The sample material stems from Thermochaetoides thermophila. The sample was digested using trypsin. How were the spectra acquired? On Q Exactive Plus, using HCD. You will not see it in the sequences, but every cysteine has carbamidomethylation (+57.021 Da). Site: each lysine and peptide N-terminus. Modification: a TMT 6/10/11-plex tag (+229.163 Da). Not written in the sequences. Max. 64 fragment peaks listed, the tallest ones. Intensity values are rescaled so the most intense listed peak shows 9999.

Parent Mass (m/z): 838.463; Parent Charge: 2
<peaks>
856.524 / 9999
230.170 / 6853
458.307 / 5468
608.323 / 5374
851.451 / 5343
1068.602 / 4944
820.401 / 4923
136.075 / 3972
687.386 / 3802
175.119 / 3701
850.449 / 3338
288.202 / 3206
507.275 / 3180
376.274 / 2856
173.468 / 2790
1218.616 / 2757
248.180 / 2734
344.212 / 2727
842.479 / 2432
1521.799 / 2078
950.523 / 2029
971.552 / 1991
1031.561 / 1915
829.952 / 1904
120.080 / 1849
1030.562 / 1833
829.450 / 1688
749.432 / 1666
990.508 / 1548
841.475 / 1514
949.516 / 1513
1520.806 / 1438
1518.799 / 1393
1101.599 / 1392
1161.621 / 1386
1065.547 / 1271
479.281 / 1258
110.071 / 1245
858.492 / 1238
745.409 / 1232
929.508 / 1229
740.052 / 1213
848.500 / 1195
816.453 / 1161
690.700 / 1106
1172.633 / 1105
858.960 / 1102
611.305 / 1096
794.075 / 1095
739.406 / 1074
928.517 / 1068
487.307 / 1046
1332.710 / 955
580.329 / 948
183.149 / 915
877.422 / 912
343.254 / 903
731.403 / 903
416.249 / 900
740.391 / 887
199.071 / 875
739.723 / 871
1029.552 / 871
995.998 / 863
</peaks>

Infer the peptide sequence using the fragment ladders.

The precursor appears at m/z 838.463 with charge 2+; its neutral mass is 1674.911 Da.

y ladder (C-terminus first), start = water + proton (19.018):
y1 175.119: +156.101 = R
y(n) 458.307: +283.188 = a gap that this step does not resolve
y(n) 856.524: +398.217 = a gap that this step does not resolve
y(n) 971.552: +115.028 = a mass that would fit D
y(n) 1068.602: +97.050 = P
y(n) 1332.710: +264.108 = maybe T + Y; order not shown
Final y -> MH+: 343.21 = N with the terminal +229.16

The b ions, taken from the N-terminus, build up from a proton (1.007):
b1 344.212: +343.205 = N with the terminal +229.16
b2 507.275: +163.063 = Y
b3 608.323: +101.048 = T
b5 820.401: +212.078 = maybe D + P; order not shown
b6 877.422: +57.021 = G
b7 990.508: +113.086 = L/I
b9 1218.616: +228.108 = maybe D + L/I, or E + V, or M + P; order not shown

So far the sequence reads NYTP{115.028}GL{228.108}{283.188}R, with masses in place of the unread parts. L = Leu or Ile.

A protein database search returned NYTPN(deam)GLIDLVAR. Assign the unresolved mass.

- N(deam): calculated 115.027, observed 115.028
- ID: calculated 228.111, observed 228.108
- LVA: calculated 283.190, observed 283.188
Calculated mass 1674.914 Da; observed 1674.911 Da.

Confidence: 0.99
Identified fragments:
175.119  y1
458.307  y4
856.524  y8
971.552  y9
1068.602  y10
1332.710  y12
344.212  b1
507.275  b2
608.323  b3
820.401  b5
877.422  b6
990.508  b7
1218.616  b9
479.281  a2
580.329  a3
829.450  precursor-H2O++
829.952  precursor-NH3++
611.305  internal PN(deam)GLID
136.075  imm Y
230.170  tag ion